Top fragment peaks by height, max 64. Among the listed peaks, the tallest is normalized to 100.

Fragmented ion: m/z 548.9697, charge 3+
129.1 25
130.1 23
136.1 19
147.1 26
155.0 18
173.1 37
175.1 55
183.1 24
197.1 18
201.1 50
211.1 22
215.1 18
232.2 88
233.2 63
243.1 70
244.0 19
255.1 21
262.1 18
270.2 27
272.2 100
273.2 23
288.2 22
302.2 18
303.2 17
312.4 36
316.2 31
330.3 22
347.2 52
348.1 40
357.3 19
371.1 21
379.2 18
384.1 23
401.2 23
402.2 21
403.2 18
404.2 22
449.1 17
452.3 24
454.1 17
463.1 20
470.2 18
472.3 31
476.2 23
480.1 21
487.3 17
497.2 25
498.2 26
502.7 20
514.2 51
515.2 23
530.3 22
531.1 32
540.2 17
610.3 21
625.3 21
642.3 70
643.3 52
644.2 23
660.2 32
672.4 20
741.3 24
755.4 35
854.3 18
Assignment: SSLSDISSLLQIEPR (prob. 90%)
Mods: none; Elemental formula: C70H121N19O26
Matched peaks:
mz,ion
147.1,a2
175.1,y1
201.1,y3++
255.1,y2-NH3
270.2,b3-H2O
272.2,y2
288.2,b3
401.2,y3
497.2,y4-NH3
514.2,y4
515.2,y4 M+1
625.3,y5-NH3
642.3,y5
755.4,y6

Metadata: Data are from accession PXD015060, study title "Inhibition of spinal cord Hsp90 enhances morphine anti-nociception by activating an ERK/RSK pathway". Organism(s): Mus musculus. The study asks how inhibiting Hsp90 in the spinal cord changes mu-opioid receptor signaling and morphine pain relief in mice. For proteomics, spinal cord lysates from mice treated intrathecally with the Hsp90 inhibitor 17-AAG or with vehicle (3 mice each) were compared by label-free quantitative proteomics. Recorded for this sample: material: spinal cord lysate; extract: SDS-PAGE gel slice, in-gel trypsin digest. Recorded on Orbitrap Fusion Lumos. Fragment m/z values are accurate only to about 0.5.